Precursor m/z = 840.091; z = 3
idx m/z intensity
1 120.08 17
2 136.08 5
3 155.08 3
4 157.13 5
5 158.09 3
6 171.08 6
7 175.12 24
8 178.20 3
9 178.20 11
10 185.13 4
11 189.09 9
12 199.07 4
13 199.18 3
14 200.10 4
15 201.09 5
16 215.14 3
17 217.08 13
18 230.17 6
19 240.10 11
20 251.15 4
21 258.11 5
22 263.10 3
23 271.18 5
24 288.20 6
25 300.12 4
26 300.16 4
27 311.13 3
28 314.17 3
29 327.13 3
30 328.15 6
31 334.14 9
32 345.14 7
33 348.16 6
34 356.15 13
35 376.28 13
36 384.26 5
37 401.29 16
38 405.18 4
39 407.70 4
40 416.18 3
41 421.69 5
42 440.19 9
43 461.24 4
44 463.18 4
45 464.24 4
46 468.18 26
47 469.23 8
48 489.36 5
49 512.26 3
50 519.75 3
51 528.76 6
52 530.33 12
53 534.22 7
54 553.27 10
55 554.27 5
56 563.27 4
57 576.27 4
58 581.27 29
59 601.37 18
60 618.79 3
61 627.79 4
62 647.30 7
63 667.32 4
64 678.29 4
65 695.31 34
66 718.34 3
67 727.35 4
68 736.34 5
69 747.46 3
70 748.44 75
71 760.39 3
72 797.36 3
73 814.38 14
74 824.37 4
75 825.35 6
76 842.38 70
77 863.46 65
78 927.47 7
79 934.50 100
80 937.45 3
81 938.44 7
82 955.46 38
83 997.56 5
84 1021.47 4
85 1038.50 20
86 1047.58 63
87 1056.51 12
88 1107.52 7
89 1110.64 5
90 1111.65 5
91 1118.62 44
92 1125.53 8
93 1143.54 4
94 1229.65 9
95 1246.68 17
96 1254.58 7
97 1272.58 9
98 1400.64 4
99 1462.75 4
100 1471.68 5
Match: DSQHLNFLTSEQALADFAELIR, probability 99%
Modifications: none
Molecular formula: C111H172N30O37
Intensity explained: 87%
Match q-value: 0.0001
Observed mass: 2517.251 Da
What each peak is:
120.08: F immonium
157.13: int(AL-CO)
158.09: y(1)-NH3+
171.08: int(TS-H2O)
175.12: y(1)+
185.13: int(AL)
189.09: int(TS)
199.07: int(SE-H2O)
200.10: int(QA)
201.09: int(AE)
215.14: int(LT)
217.08: int(SE)
240.10: int(EQ-H2O)
251.15: int(HL)
258.11: int(EQ)
263.10: int(DF)
271.18: y(2)-NH3+
288.20: y(2)+
300.16: int(LAD)
314.17: int(AEL)
327.13: int(SEQ-H2O)
334.14: int(ADF)
345.14: int(SEQ)
348.16: b(6)++
384.26: y(3)-NH3+
401.29: y(3)+
405.18: int(ADFA)
416.18: int(SEQA)
421.69: b(7)++
440.19: a(4)+
461.24: int(FAEL)
463.18: int(DFAE)
468.18: b(4)+
469.23: b(8)-H2O++
512.26: int(HLNF)
519.75: b(9)-H2O++
528.76: b(9)++
530.33: y(4)+
553.27: a(5)+
581.27: b(5)+
601.37: y(5)+
627.79: b(11)-H2O++
667.32: a(6)+
678.29: b(6)-NH3+
695.31: b(6)+
736.34: b(13)++
748.44: y(6)+
814.38: a(7)+
824.37: b(7)-H2O+
825.35: b(7)-NH3+
842.38: b(7)+
863.46: y(7)+
927.47: a(8)+
934.50: y(8)+
937.45: b(8)-H2O+
938.44: b(8)-NH3+
955.46: b(8)+
1038.50: b(9)-H2O+
1047.58: y(9)+
1056.51: b(9)+
1107.52: b(20)-NH3++
1118.62: y(10)+
1125.53: b(10)-H2O+
1143.54: b(10)+
1229.65: y(11)-NH3+
1246.68: y(11)+
1254.58: b(11)-H2O+
1272.58: b(11)+
1400.64: b(12)+
1462.75: y(13)+
1471.68: b(13)+

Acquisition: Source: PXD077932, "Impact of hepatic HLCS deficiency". The sample analysed here came from Mus musculus. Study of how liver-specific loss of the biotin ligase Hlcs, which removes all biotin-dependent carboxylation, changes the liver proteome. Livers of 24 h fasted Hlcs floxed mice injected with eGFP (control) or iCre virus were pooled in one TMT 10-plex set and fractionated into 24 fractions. The sample: run type: fraction series; material: liver; genotype: Hlcs floxed; time: 24 h fasted; tmt mix: eGFP-injected control and iCre-injected Hlcs liver knockout; fraction: 1. Proteolytic enzyme: trypsin. The fragmentation method was HCD, and the measurements were made on Orbitrap Fusion Lumos.